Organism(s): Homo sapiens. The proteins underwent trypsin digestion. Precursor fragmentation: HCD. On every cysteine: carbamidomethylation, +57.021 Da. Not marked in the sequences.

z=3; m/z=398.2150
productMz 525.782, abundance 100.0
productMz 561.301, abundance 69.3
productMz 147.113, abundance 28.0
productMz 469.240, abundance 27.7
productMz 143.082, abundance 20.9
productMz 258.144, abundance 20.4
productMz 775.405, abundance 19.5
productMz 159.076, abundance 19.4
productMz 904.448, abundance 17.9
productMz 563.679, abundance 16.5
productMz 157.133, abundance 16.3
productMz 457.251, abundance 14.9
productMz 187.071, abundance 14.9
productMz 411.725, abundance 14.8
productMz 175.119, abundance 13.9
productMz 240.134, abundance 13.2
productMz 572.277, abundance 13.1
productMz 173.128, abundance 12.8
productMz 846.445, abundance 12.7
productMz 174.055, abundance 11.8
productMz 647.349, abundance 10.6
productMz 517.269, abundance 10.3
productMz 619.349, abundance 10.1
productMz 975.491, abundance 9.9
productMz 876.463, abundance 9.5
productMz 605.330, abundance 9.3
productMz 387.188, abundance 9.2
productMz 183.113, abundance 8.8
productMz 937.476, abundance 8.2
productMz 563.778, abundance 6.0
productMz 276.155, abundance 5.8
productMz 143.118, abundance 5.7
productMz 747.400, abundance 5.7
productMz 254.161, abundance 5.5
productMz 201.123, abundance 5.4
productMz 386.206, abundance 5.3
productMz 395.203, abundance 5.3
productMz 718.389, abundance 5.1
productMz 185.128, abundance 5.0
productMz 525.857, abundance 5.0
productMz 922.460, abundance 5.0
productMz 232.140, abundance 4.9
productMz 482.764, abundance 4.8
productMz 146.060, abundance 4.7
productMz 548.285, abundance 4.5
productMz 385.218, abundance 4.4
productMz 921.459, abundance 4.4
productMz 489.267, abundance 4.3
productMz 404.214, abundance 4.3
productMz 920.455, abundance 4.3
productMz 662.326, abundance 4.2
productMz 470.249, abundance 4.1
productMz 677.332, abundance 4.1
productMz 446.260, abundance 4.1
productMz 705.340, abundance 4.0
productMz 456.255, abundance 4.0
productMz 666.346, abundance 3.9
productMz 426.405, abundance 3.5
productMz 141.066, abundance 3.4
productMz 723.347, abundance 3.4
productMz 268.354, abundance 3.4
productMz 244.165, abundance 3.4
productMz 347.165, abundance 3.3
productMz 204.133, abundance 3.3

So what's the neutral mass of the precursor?
Taking the proton mass 1.00728 off the m/z and then multiplying by 3 gives 1191.623 Da.

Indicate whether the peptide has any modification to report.
Nope.

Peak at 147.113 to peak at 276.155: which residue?
Measured gap 129.042 versus residue mass 129.043: a match to glutamate (E).

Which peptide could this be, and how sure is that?
AAIDRYVQEK
Confidence: near certain
Runners-up: -

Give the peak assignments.
143.082: b(2)
147.113: y(1)
157.133: int AI-CO
185.128: int AI
258.144: y(2)-H2O
276.155: y(2)
385.218: int IDR
386.206: y(3)-H2O
387.188: y(3)-NH3
404.214: y(3)
411.725: y(6)^2
456.255: int AIDR
469.240: y(7)^2
517.269: y(8)-NH3^2
525.782: y(8)^2
548.285: int IDRY
561.301: y(9)^2
666.346: y(5)
937.476: y(7)

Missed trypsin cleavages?
1 (after R5).

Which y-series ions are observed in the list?
y1, y2, y3, y5, y6, y7, y8 and y9.

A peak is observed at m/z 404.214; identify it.
m/z 404.214 is identified as y(3), representing the last 3 residues (QEK), charge 1+.

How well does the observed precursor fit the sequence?
The deviation from the calculated m/z of 398.2155 is -1.4 ppm.